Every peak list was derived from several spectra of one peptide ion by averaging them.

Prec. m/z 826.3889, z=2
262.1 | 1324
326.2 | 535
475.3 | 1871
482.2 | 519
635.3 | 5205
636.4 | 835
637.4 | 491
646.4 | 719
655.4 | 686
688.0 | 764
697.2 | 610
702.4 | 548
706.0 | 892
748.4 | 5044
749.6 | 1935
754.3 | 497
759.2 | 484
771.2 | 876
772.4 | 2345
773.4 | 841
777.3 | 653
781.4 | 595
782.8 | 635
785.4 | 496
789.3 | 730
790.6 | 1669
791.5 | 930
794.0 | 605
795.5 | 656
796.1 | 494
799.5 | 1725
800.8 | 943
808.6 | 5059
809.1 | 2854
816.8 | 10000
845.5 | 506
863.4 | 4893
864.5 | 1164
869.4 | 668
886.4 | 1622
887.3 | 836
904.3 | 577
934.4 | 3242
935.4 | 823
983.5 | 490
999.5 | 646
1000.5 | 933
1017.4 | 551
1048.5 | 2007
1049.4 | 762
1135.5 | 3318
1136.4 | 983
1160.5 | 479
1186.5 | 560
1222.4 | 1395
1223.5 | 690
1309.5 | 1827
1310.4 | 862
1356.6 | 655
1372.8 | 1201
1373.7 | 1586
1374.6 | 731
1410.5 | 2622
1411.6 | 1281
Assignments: 262.1 is y2; 475.3 is y4; 635.3 is y5; 748.4 is y6; 863.4 is y7; 934.4 is y8; 1048.5 is y9; 1135.5 is y10; 1222.4 is y11; 1309.5 is y12; 655.4 is y12++; 1410.5 is y13; 706.0 is y13++; 789.3 is b8; 904.3 is b9; 1017.4 is b10; 845.5 is y7-H2O; 326.2 is b3-NH3; 772.4 is b8-NH3; 886.4 is b9-H2O; 999.5 is b10-H2O; 1000.5 is b10-NH3; 1160.5 is b11-NH3; 636.4 is y5 M+1; 749.6 is y6 M+1; 773.4 is b8-NH3 M+1; 864.5 is y7 M+1; 887.3 is b9-H2O M+1; 935.4 is y8 M+1; 1049.4 is y9 M+1; 1136.4 is y10 M+1; 1223.5 is y11 M+1; 1310.4 is y12 M+1; 1411.6 is y13 M+1
Sequences that fit:
  QLTSSSNADLC[Carbamidomethyl]NVSR, very high
Calculated mass: 1650.7631 Da | Share of listed intensity explained: 58% | Backbone bonds with an ion: 11 of 14 | Source protein: Putative aminopeptidase C13A11.05 (SPAC13A11.05, Q09735)

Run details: The biological material was derived from Schizosaccharomyces pombe. Which fragmentation method? CID. Expect fragment mass errors of up to 0.5 m/z.